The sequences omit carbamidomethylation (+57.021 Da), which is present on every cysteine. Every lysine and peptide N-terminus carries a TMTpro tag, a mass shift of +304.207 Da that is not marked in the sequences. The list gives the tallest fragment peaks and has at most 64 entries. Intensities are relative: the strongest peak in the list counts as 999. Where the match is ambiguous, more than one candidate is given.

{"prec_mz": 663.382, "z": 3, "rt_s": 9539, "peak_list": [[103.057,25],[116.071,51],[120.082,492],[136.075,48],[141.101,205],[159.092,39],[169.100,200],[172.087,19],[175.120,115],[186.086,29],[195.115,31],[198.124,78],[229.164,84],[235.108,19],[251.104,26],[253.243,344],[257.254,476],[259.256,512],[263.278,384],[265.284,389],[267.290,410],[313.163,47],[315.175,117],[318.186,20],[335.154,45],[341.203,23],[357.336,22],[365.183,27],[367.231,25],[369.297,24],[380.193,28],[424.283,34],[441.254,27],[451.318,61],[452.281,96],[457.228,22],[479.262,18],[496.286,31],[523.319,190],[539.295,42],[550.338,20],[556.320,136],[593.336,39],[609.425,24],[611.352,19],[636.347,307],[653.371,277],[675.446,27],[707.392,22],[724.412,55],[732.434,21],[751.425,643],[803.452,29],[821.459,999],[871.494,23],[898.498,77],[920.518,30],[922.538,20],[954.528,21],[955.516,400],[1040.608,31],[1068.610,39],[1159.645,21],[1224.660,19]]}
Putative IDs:
- FALDFGLVPAPPQGVR: 99%
Modifications: only the fixed ones | Molecular formula: C88[13C]7H147N21[15N]2O23 | Calculated mass: 1987.1216 Da | Matched intensity: 50% | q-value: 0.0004 | Precursor neutral mass: 1987.124 Da | Order taken from the database: L3-D4, P12-V15
Explained peaks: y1 175.120, y5 556.320, y6 653.371, y7 724.412, y8 821.459, y9 920.518, b1 452.281, b2 523.319, b4 751.425, b5 898.498, b6 955.516, b7 1068.610, y4-H2O 441.254, y5-NH3 539.295, y6-NH3 636.347, y7-NH3 707.392, a1 424.283, a7 1040.608, int QG 186.086, int GLVP 367.231, int PPQG 380.193, int PPQGV 479.262, imm(F) 120.082

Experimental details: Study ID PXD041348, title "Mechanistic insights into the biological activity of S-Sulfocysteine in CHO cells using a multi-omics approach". The sample was taken from Cricetulus griseus. Sample conditions: run type: fraction series; strain: CHO-K1 GS; material: cells; extract: tryptic peptides, high pH reversed-phase fraction; fraction: fraction 4. The peptides come from proteins digested with trypsin. Analysis was carried out on timsTOF Pro.